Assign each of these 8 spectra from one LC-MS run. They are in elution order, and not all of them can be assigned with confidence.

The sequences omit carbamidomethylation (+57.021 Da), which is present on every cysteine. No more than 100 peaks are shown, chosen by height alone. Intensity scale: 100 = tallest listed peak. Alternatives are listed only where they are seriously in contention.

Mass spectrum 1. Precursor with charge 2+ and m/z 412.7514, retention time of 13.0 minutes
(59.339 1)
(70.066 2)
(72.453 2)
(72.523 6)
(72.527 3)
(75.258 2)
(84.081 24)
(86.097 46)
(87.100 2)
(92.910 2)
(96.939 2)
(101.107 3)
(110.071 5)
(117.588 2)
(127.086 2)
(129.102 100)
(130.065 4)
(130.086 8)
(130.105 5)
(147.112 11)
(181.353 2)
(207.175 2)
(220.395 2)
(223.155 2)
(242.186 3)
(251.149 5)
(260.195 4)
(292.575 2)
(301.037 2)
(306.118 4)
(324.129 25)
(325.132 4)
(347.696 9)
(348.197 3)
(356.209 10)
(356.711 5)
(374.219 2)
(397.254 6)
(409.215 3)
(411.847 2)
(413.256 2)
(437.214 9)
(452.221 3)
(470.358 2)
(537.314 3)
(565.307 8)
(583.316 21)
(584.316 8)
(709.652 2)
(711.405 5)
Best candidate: GEHIKIK
Conf.: 50%
What each peak is:
147.112	y1
260.195	y2
324.129	b3
437.214	b4
565.307	b5
129.102	y1-H2O
130.086	y1-NH3
242.186	y2-H2O
306.118	b3-H2O
409.215	a4
537.314	a5
84.081	immonium K-NH3
86.097	immonium L/I
101.107	immonium K
110.071	immonium H
87.100	immonium L/I M+1
130.105	y1-H2O M+1
325.132	b3 M+1

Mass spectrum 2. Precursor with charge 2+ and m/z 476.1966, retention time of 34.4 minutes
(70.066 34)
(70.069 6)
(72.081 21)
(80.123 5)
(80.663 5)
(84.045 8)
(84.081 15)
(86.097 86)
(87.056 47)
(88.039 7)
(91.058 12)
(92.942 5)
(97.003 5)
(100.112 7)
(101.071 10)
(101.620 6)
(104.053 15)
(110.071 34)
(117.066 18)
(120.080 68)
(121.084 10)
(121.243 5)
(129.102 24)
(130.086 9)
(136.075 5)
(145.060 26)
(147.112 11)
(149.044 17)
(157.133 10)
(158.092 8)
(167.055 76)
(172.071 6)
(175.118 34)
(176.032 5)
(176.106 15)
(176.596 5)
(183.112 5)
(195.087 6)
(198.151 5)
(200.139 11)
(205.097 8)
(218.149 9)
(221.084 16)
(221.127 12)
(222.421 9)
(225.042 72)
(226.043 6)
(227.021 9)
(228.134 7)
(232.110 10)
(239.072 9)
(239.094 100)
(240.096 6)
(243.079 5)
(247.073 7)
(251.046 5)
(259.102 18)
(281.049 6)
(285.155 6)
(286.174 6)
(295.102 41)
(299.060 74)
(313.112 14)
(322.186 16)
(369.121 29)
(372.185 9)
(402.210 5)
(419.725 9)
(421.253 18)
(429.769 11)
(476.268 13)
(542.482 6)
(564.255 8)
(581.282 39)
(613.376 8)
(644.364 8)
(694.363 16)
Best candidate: none found

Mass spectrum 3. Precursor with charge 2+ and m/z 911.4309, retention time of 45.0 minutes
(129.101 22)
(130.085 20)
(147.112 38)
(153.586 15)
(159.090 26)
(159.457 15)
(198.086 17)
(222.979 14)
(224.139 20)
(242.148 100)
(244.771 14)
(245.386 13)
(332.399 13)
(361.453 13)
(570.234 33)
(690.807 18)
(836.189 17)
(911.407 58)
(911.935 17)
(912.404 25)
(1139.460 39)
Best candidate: unknown

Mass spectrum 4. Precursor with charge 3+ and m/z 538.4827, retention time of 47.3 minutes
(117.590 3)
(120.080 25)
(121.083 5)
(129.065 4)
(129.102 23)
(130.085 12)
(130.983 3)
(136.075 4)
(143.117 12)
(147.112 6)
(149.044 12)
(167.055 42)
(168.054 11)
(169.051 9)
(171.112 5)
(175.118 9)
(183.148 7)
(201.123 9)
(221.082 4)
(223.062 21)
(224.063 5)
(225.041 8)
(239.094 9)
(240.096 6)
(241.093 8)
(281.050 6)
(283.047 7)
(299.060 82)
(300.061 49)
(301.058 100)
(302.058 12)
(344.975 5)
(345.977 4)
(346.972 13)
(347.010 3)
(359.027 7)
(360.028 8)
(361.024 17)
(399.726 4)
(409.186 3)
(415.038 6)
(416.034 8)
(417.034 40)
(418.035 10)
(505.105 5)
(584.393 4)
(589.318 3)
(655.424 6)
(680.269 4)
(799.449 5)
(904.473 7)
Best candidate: no peptide assigned

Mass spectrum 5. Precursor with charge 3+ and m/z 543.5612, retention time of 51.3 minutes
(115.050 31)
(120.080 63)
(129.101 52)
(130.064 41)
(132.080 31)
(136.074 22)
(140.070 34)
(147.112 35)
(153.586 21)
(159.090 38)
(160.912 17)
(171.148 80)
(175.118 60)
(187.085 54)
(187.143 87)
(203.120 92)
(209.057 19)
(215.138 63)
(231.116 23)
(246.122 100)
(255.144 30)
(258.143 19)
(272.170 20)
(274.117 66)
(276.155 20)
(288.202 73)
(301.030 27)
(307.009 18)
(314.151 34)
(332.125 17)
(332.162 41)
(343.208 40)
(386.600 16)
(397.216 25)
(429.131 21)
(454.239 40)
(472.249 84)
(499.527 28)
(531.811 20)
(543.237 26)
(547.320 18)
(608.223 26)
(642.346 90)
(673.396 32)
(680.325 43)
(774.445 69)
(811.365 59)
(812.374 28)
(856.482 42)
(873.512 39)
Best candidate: not identified

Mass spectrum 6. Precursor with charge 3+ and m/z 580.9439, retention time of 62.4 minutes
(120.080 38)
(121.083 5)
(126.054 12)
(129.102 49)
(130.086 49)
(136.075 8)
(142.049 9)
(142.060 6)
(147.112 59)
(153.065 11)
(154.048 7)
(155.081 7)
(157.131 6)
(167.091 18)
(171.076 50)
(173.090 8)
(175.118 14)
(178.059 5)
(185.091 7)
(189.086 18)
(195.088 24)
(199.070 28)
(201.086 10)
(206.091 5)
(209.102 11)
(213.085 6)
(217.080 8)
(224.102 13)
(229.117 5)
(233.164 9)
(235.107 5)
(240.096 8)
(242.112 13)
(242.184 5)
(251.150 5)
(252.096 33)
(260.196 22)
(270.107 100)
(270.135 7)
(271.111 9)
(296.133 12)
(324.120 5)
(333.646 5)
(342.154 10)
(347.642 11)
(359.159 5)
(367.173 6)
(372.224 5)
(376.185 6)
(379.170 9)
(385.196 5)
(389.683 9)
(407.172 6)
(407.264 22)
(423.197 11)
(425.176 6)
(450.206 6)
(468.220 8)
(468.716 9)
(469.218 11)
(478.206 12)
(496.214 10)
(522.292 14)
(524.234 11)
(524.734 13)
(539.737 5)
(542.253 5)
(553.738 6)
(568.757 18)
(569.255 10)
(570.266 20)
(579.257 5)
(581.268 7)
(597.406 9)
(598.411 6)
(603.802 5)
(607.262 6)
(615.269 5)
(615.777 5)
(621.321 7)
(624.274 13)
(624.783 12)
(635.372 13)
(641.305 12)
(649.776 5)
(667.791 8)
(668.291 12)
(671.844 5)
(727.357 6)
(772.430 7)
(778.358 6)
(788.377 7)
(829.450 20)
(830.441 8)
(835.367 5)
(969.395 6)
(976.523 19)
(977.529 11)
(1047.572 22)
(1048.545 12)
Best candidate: no peptide assigned

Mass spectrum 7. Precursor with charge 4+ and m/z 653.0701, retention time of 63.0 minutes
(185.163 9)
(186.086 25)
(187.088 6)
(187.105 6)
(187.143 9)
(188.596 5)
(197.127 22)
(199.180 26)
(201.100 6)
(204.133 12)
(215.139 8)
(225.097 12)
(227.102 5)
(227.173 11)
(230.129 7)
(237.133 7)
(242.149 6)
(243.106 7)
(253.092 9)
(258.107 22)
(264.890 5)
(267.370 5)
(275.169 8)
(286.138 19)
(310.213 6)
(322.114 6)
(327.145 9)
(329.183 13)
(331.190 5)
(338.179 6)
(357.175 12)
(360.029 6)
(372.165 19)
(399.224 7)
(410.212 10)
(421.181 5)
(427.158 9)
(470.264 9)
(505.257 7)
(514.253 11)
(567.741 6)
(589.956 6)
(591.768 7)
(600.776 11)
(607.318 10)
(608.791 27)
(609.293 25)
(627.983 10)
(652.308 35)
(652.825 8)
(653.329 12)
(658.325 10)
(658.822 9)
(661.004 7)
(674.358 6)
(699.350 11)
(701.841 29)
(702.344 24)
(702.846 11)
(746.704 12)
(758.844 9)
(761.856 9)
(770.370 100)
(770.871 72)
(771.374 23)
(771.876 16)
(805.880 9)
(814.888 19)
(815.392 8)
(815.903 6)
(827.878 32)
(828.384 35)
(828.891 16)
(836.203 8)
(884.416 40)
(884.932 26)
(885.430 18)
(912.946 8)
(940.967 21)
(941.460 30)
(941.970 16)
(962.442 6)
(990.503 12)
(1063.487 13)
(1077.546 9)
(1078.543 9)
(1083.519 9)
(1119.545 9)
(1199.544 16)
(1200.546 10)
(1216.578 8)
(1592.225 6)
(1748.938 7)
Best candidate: NAWAADVIIDHSVPGNENRPNYR selected as M+1
Conf.: 90%
What each peak is:
338.179	y2
410.212	y6++
1216.578	y10
608.791	y10++
658.325	y11++
701.841	y12++
770.370	y13++
827.878	y14++
884.416	y15++
589.956	y15+++
940.967	y16++
990.503	y17++
1083.519	y19++
186.086	b2
372.165	b3
1199.544	y10-NH3
761.856	y13-NH3++
258.107	AAD internal
286.138	ADV internal
357.175	AADV internal
399.224	ADVI internal
187.088	b2 M+1
609.293	y10++ M+1
658.822	y11++ M+1
702.344	y12++ M+1
702.846	y12++ M+2
770.871	y13++ M+1
771.374	y13++ M+2
771.876	y13++ M+3
828.384	y14++ M+1
828.891	y14++ M+2
941.460	y16++ M+1
941.970	y16++ M+2
1200.546	y10-NH3 M+1

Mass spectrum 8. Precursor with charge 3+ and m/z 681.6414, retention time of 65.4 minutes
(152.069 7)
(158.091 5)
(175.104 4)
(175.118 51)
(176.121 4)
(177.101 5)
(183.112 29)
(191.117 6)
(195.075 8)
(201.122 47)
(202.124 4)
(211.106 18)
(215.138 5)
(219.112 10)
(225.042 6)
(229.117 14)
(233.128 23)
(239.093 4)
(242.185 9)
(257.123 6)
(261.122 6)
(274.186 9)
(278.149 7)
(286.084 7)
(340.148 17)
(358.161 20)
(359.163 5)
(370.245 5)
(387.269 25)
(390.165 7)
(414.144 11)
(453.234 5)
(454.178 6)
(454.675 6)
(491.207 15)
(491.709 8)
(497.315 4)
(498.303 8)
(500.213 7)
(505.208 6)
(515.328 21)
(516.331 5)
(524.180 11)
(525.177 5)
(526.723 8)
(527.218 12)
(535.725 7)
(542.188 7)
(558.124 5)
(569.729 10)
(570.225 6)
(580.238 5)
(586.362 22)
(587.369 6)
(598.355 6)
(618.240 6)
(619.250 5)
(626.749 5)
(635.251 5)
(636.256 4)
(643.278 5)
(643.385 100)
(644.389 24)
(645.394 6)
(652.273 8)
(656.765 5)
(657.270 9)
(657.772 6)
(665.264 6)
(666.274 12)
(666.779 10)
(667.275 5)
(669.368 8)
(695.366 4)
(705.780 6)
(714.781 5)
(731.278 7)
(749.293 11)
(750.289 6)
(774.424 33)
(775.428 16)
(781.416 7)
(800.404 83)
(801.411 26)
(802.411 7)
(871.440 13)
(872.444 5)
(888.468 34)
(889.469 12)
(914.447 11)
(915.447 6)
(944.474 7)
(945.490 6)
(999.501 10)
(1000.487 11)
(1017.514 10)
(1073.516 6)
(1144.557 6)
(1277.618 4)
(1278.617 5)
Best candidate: no peptide assigned

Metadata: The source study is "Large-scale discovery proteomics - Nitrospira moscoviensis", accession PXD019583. organism=Nitrospira moscoviensis. Soluble proteins: bead/sonication lysis, TCA precipitation, urea, DTT/IAM, trypsin, high pH RP fractionation (8 fractions). Membranes: French press, ultracentrifugation, DDM solubilisation, LysC/trypsin/chymotrypsin digests, Oasis HLB. Nano-LC DDA on Q Exactive Plus, duplicate injections. Conditions of this sample: run type: fraction series; strain: M-1; genome: NZ_CP011801.1; material: cells; medium: NOB mineral salts medium with nitrite; setting: membrane bioreactor, steady state; extract: soluble protein fraction, high pH reversed-phase fractionated; fraction: high pH fraction 5. The digestion used trypsin.